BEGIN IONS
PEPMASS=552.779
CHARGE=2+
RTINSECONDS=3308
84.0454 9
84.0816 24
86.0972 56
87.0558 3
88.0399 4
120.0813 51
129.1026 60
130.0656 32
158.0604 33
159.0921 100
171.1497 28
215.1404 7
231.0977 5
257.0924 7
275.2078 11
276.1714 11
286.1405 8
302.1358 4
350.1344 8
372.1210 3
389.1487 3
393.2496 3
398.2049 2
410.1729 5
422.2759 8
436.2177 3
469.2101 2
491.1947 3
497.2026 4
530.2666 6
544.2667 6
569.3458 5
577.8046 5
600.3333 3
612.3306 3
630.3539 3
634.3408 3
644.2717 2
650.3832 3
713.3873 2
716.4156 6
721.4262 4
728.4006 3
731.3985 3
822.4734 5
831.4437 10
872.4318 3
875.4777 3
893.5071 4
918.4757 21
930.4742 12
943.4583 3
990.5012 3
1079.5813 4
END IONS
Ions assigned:
| m/z | ion |
|---|---|
| 275.2078 | y2+ +KK |
| 422.2759 | y3+ +F |
| 569.3458 | y4+ +F |
| 716.4156 | y5+ +F |
| 831.4437 | y6+ +D |
| 918.4757 | y7+ +S |
| 389.1487 | b3+ +WSD |
| 129.1026 | y1-H2O+ |
| 544.2667 | precursor-NH3++ |
| 350.1344 | SDF internal |
| 410.1729 | DFF internal |
| 497.2026 | SDFF internal |
| 84.0816 | imm. K-NH3 |
| 88.0399 | imm. D |
| 120.0813 | imm. F |
| 159.0921 | imm. W |
Ranking: {"WSDFFFKK": "very strong"}
Mods: none; Calculated mass: 1103.5440 Da; Explained intensity: 53%; Measured neutral mass: 1103.543 Da
Likely also present: TLKGETTTEAVDAATAEKVFK/4 at m/z 553.29, with b2+ 215.1404, y3+ 393.2496, y6+ 721.4262, b7+ 731.3985, y7+ 822.4734, y8+ 893.5071, y10+ 1079.5813

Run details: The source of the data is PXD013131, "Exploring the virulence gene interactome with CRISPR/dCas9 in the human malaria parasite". Source species: Plasmodium falciparum 3D7. Sample details: strain: 3D7. Protein digestion was performed with trypsin. Instrument: Q Exactive HF-X; fragmentation: HCD.